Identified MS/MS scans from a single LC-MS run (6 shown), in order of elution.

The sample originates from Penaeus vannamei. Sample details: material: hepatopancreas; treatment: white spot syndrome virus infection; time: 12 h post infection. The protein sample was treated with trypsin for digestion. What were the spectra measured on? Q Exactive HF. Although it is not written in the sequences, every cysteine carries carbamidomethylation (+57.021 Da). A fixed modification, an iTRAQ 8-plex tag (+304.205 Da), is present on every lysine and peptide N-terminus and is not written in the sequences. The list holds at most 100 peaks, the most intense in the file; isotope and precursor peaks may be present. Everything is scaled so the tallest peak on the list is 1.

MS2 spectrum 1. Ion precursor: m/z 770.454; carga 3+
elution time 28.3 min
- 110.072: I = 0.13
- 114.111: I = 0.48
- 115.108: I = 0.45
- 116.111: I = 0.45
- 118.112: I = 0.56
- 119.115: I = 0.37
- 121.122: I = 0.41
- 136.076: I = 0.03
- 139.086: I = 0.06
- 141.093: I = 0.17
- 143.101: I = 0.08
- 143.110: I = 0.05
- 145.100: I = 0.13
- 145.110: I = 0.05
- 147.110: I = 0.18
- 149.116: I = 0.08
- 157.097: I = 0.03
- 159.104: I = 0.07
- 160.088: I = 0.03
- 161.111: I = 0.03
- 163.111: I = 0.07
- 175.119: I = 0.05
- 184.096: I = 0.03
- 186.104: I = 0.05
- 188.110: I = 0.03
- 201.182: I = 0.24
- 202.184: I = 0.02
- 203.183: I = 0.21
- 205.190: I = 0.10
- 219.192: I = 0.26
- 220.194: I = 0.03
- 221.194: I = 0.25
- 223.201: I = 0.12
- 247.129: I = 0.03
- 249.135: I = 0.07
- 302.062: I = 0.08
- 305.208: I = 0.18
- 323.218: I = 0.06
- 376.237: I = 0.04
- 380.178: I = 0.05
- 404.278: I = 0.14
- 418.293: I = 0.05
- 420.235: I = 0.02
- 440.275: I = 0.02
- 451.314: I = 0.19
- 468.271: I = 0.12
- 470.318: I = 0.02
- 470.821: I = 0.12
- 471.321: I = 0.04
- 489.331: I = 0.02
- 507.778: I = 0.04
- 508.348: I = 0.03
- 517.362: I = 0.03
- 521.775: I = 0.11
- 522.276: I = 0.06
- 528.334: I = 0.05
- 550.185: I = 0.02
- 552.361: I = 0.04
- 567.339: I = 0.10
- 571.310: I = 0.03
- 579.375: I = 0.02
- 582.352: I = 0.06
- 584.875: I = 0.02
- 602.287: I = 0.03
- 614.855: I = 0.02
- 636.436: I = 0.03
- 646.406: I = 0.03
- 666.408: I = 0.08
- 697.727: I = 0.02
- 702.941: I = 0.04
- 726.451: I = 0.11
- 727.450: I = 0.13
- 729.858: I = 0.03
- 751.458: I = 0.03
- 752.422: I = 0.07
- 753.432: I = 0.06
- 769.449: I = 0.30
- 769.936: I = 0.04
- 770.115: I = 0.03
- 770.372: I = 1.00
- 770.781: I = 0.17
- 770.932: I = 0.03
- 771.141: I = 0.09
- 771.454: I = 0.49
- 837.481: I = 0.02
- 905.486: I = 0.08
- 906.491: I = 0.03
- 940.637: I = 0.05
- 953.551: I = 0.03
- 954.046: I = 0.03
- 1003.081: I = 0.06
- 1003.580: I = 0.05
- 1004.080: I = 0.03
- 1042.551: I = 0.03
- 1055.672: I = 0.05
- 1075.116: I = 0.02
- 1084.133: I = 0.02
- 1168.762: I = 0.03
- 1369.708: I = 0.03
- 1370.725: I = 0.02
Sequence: VIESGDHVIN[Deamidated]GKK [99%]
What each peak is: 110.072 [immonium H] | 114.111 [reporter ion] | 115.108 [reporter ion] | 116.111 [reporter ion] | 118.112 [reporter ion] | 119.115 [reporter ion] | 121.122 [reporter ion] | 404.278 [b1] | 451.314 [y1] | 470.821 [y3 2+] | 471.321 [y3 2+ isotope] | 517.362 [b2] | 521.775 [b7 2+] | 522.276 [b7 2+ isotope] | 528.334 [y4 2+] | 571.310 [b8 2+] | 584.875 [y5 2+] | 646.406 [b3] | 702.941 [y7 2+] | 751.458 [y8-H2O 2+] | 905.486 [b6] | 906.491 [b6 isotope] | 940.637 [y3] | 953.551 [y12 2+] | 954.046 [y12 2+ isotope] | 1042.551 [b7] | 1055.672 [y4] | 1168.762 [y5] | 1369.708 [b10]

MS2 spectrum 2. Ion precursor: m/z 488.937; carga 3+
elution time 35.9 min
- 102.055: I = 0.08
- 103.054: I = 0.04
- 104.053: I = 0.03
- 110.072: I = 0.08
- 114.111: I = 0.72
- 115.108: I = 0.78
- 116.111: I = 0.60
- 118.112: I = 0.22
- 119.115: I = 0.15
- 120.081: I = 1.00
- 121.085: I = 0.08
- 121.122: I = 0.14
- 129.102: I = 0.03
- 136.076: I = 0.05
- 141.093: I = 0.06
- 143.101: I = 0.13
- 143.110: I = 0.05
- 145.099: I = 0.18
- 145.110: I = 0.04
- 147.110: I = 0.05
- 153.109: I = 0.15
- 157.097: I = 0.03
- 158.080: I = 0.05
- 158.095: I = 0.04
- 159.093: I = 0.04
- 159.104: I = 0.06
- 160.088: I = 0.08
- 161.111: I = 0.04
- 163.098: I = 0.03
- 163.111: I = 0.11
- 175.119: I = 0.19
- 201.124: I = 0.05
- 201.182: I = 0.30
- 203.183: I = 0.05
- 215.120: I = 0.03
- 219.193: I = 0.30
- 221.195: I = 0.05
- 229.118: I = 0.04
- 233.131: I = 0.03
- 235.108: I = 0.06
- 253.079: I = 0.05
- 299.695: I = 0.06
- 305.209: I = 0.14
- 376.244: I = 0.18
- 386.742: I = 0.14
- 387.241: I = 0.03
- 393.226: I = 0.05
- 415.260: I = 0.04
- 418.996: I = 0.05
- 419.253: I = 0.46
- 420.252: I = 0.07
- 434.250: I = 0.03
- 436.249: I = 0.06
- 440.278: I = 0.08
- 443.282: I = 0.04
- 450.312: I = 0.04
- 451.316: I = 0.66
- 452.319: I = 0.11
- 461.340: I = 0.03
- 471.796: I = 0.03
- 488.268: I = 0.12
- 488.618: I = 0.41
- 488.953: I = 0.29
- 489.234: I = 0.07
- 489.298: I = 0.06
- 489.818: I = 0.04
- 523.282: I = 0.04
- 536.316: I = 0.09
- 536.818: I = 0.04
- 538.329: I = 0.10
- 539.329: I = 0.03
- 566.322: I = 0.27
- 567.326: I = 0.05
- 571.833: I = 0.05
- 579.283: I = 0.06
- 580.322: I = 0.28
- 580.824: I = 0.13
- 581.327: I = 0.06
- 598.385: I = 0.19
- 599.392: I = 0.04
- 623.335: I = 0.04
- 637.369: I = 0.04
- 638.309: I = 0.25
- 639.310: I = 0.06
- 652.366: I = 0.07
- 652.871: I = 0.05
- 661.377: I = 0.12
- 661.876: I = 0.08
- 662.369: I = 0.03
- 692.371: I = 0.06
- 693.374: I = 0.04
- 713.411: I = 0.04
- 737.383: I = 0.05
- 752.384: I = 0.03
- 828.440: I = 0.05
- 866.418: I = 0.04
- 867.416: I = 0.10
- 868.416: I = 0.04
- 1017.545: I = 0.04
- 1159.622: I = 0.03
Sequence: NFADDFK [99%]
What each peak is: 114.111 [reporter ion] | 115.108 [reporter ion] | 116.111 [reporter ion] | 118.112 [reporter ion] | 119.115 [reporter ion] | 121.122 [reporter ion] | 299.695 [y2 2+] | 305.209 [intact tag] | 419.253 [b1] | 420.252 [b1 isotope] | 451.316 [y1] | 452.319 [y1 isotope] | 538.329 [a2] | 539.329 [a2 isotope] | 566.322 [b2] | 567.326 [b2 isotope] | 598.385 [y2] | 599.392 [y2 isotope] | 713.411 [y3] | 752.384 [b4] | 828.440 [y4] | 867.416 [b5] | 868.416 [b5 isotope]

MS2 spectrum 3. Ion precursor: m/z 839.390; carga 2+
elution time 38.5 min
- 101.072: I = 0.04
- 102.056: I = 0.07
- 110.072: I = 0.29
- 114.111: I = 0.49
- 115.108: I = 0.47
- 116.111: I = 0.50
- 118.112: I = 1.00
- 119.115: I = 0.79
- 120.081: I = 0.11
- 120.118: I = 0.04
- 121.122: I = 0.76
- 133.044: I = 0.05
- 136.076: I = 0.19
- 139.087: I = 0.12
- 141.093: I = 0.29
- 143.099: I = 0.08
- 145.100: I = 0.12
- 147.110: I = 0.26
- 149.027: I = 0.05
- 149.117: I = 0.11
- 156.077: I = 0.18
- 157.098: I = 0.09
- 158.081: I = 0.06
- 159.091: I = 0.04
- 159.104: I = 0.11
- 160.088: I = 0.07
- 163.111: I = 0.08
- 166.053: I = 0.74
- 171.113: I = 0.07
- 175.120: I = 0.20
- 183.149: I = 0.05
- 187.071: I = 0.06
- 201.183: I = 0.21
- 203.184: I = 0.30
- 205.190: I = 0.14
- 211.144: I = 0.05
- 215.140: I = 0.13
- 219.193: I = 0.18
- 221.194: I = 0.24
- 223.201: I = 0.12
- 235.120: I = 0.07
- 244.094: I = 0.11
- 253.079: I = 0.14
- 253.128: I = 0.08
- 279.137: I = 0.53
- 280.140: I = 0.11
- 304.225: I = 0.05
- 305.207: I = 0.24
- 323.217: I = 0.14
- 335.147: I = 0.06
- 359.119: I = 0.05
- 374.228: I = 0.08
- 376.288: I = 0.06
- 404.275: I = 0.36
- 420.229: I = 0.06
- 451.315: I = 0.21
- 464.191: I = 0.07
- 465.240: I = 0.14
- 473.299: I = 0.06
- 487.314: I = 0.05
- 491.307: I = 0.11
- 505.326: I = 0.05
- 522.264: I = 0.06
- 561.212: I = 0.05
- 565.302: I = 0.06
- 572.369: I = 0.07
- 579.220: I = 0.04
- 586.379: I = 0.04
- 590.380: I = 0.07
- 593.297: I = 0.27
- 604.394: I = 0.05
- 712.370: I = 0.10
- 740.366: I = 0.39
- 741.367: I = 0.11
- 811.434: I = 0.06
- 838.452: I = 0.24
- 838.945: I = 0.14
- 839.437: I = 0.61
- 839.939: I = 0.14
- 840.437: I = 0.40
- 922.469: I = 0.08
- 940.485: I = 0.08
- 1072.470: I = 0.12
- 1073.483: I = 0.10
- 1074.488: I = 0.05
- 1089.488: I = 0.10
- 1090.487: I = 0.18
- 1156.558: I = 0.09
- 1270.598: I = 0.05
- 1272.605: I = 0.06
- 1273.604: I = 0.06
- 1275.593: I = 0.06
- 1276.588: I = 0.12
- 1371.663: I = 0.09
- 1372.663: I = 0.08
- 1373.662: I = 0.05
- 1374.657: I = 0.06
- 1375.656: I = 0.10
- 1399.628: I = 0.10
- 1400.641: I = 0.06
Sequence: CGAFVTTDGGELM[Oxidation] [99%]
What each peak is: 102.056 [immonium E] | 114.111 [reporter ion] | 115.108 [reporter ion] | 116.111 [reporter ion] | 118.112 [reporter ion] | 119.115 [reporter ion] | 120.118 [reporter ion] | 121.122 [reporter ion] | 133.044 [immonium C(cam)] | 166.053 [y1] | 215.140 [y2-CH4SO] | 244.094 [GGE internal] | 279.137 [y2] | 280.140 [y2 isotope] | 359.119 [DGGE internal] | 465.240 [b1] | 522.264 [b2] | 565.302 [a3] | 593.297 [b3] | 712.370 [a4] | 740.366 [b4] | 741.367 [b4 isotope] | 922.469 [b6-H2O] | 940.485 [b6] | 1156.558 [b8] | 1270.598 [b10] | 1399.628 [b11] | 1400.641 [b11 isotope]

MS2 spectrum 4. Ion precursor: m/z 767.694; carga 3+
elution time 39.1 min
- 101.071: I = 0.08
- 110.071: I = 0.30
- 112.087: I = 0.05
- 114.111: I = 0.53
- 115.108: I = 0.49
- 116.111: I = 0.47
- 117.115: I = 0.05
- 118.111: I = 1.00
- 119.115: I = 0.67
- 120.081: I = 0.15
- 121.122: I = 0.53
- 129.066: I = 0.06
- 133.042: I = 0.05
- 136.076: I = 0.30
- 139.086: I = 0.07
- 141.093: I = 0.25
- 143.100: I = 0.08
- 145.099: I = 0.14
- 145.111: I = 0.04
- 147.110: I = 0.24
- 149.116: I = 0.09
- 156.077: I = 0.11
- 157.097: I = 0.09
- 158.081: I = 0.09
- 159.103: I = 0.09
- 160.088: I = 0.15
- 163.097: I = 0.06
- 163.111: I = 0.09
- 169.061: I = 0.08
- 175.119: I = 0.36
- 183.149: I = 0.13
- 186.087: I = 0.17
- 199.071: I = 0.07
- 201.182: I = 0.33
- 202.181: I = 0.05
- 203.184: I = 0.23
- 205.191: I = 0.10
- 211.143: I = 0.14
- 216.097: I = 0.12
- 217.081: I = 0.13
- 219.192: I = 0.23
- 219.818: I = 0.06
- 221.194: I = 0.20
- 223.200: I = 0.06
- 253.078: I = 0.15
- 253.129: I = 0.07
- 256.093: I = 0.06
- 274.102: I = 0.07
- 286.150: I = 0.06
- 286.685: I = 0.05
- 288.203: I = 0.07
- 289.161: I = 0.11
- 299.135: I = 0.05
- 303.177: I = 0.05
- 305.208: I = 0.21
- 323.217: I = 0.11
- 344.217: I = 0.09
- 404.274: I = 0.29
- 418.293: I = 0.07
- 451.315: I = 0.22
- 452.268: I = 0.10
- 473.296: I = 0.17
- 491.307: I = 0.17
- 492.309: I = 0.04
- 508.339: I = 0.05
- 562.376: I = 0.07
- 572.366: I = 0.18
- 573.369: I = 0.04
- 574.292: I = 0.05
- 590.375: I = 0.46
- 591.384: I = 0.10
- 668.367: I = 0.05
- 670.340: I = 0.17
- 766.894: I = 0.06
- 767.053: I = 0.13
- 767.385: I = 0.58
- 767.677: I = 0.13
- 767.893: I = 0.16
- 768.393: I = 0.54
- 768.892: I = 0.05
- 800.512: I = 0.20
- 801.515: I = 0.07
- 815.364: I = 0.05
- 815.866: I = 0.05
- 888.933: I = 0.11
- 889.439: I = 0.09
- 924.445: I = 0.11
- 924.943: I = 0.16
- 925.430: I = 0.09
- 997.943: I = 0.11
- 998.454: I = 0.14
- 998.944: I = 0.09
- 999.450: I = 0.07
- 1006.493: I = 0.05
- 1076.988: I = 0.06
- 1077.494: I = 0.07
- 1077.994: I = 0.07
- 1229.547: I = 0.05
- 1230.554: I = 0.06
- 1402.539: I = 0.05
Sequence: VSVPIVSDDECRDAYGQS [90%]
What each peak is: 101.071 [immonium Q] | 112.087 [immonium R-NH3] | 114.111 [reporter ion] | 115.108 [reporter ion] | 116.111 [reporter ion] | 117.115 [reporter ion] | 118.111 [reporter ion] | 119.115 [reporter ion] | 121.122 [reporter ion] | 133.042 [immonium C(cam)] | 136.076 [immonium Y] | 216.097 [y2-H2O] | 217.081 [y2-NH3] | 274.102 [y3-NH3] | 305.208 [intact tag] | 404.274 [b1] | 473.296 [b2-H2O] | 491.307 [b2] | 492.309 [b2 isotope] | 562.376 [a3] | 572.366 [b3-H2O] | 573.369 [b3-H2O isotope] | 590.375 [b3] | 800.512 [b5] | 801.515 [b5 isotope] | 888.933 [b13 2+] | 889.439 [b13 2+ isotope] | 924.445 [b14 2+] | 924.943 [b14 2+ isotope] | 1402.539 [y12]

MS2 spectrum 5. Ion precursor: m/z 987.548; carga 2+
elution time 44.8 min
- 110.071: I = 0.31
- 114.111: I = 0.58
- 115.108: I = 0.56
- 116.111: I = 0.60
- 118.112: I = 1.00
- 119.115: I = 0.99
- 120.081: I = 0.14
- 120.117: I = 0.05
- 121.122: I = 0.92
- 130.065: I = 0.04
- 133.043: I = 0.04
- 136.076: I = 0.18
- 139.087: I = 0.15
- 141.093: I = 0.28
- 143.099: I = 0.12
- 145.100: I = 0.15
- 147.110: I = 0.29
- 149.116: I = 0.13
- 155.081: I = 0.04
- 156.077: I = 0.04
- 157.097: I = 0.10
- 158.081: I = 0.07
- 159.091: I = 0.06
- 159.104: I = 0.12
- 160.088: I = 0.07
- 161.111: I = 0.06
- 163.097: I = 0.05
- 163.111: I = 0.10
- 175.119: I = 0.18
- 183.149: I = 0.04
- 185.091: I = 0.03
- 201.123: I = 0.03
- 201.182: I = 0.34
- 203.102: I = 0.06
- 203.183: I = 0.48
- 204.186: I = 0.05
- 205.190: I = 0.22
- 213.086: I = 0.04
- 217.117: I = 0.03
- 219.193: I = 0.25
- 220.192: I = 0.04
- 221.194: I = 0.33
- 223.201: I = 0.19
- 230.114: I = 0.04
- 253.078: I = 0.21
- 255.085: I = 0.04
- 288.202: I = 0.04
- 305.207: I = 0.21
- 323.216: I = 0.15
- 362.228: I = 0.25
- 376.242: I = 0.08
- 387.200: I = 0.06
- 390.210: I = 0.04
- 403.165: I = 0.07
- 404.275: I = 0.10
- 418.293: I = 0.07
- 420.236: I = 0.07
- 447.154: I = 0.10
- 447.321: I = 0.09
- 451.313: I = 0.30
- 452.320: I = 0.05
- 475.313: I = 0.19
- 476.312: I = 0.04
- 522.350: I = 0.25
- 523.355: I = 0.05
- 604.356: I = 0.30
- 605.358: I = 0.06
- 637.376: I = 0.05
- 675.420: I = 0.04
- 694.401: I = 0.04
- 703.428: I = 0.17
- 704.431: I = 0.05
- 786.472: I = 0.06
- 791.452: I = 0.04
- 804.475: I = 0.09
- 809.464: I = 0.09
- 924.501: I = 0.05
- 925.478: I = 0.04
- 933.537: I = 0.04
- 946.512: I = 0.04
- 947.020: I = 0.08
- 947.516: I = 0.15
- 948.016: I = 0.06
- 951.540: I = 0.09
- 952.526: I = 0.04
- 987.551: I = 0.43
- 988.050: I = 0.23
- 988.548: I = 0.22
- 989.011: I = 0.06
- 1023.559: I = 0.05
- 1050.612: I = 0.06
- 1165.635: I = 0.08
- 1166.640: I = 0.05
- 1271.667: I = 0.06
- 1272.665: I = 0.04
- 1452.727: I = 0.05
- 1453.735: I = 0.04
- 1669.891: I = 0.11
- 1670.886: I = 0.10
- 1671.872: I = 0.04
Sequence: GIEVTFVDATDAK [99%]
What each peak is: 114.111 [reporter ion] | 115.108 [reporter ion] | 116.111 [reporter ion] | 118.112 [reporter ion] | 119.115 [reporter ion] | 120.117 [reporter ion] | 121.122 [reporter ion] | 362.228 [b1] | 447.321 [a2] | 451.313 [y1] | 452.320 [y1 isotope] | 475.313 [b2] | 476.312 [b2 isotope] | 522.350 [y2] | 523.355 [y2 isotope] | 604.356 [b3] | 605.358 [b3 isotope] | 637.376 [y3] | 703.428 [b4] | 704.431 [b4 isotope] | 786.472 [b5-H2O] | 791.452 [y5-H2O] | 804.475 [b5] | 809.464 [y5] | 924.501 [y6] | 933.537 [b6-H2O] | 951.540 [b6] | 987.551 [p 2+] | 988.050 [p 2+ isotope] | 988.548 [p 2+ 2nd isotope] | 1023.559 [y7] | 1050.612 [b7] | 1165.635 [b8] | 1166.640 [b8 isotope] | 1271.667 [y9] | 1272.665 [y9 isotope] | 1452.727 [b11] | 1453.735 [b11 isotope]

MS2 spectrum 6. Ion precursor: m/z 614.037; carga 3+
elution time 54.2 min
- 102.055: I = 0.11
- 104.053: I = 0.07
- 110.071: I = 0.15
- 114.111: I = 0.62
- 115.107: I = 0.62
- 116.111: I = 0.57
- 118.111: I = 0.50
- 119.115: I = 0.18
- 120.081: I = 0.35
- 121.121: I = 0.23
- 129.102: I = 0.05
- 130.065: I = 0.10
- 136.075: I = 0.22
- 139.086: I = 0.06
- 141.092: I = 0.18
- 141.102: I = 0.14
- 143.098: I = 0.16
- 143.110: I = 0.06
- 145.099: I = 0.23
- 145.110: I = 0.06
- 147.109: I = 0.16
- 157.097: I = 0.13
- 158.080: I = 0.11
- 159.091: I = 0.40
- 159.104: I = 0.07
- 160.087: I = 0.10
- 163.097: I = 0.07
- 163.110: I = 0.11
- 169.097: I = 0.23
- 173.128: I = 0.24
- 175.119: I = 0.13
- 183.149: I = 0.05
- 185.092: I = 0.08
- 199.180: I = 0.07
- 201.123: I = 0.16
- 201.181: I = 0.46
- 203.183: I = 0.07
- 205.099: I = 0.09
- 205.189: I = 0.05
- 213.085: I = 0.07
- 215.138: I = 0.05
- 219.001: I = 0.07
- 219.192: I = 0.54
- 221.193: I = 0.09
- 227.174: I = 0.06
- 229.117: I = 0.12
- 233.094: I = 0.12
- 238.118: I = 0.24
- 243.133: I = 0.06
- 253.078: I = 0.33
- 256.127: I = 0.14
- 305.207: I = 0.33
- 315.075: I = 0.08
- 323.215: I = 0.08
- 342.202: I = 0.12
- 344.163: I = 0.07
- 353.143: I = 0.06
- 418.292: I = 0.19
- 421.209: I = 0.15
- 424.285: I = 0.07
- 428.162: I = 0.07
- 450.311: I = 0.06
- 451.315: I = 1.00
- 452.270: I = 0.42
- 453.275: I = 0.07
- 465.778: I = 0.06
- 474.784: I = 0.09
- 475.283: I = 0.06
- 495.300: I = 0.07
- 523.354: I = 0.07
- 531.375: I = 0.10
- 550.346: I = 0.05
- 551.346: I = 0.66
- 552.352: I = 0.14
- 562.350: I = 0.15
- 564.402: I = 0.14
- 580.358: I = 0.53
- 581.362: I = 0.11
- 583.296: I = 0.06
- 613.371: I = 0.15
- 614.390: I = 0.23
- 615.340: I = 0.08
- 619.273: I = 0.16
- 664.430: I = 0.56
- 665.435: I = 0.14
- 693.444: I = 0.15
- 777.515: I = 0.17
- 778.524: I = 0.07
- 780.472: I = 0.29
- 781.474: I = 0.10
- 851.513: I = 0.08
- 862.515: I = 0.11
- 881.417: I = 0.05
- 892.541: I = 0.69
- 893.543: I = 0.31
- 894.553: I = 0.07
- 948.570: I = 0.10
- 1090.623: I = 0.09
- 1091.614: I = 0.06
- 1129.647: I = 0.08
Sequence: FVLLDPASLEK [99%]
What each peak is: 102.055 [immonium E] | 114.111 [reporter ion] | 115.107 [reporter ion] | 116.111 [reporter ion] | 118.111 [reporter ion] | 119.115 [reporter ion] | 121.121 [reporter ion] | 238.118 [PAS-H2O internal] | 256.127 [PAS internal] | 342.202 [LLD internal] | 424.285 [a1] | 451.315 [y1] | 465.778 [y6-H2O 2+] | 474.784 [y6 2+] | 475.283 [y6 2+ isotope] | 523.354 [a2] | 551.346 [b2] | 552.352 [b2 isotope] | 562.350 [y2-H2O] | 580.358 [y2] | 581.362 [y2 isotope] | 664.430 [b3] | 665.435 [b3 isotope] | 693.444 [y3] | 777.515 [b4] | 778.524 [b4 isotope] | 780.472 [y4] | 781.474 [y4 isotope] | 851.513 [y5] | 892.541 [b5] | 893.543 [b5 isotope] | 894.553 [b5 2nd isotope] | 948.570 [y6] | 1129.647 [b8-H2O]